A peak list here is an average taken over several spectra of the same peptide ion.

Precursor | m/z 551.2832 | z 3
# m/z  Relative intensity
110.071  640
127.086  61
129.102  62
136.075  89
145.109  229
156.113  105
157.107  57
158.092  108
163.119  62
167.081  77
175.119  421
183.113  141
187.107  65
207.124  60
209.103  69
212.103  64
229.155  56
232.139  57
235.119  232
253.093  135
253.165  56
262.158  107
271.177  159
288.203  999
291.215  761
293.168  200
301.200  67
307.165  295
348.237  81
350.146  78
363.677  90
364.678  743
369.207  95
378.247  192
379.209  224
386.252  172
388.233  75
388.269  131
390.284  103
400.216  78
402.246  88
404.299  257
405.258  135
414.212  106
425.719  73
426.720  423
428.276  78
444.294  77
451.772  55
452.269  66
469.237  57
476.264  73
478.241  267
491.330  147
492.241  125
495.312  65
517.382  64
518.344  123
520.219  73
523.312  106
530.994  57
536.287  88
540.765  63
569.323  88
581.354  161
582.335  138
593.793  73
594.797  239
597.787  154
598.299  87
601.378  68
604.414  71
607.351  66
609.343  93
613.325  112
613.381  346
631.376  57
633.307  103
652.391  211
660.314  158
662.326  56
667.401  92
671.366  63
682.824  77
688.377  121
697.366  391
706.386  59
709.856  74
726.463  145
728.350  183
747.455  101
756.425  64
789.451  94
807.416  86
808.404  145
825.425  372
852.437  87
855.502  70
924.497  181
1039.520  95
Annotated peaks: 110.071 is imm(H) | 145.109 is whole tag | 157.107 is y1-H2O | 158.092 is y1-NH3 | 175.119 is y1 | 232.139 is b1 | 271.177 is y2-NH3 | 288.203 is y2 | 307.165 is b4++ | 350.146 is internal PHD | 364.678 is b5++ | 379.209 is b2 | 414.212 is b6++ | 469.237 is b7-H2O++ | 476.264 is b3 | 478.241 is b7++ | 613.325 is b4 | 682.824 is b10++ | 697.366 is y5 | 728.350 is b5 | 807.416 is y6-H2O | 808.404 is y6-NH3 | 825.425 is y6 | 924.497 is y7 | 1039.520 is y8
Peptide: [+144.1021]-SFPHDVQFFDLR
Probability correct: 99%
Alternatives: none close
Chemical formula: C75[13C]3H110N19[15N]O20
Explained intensity: 41%
Cleavages seen: 9 of 11

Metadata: Sample source (organism): Plasmodium falciparum. Fragmentation = HCD.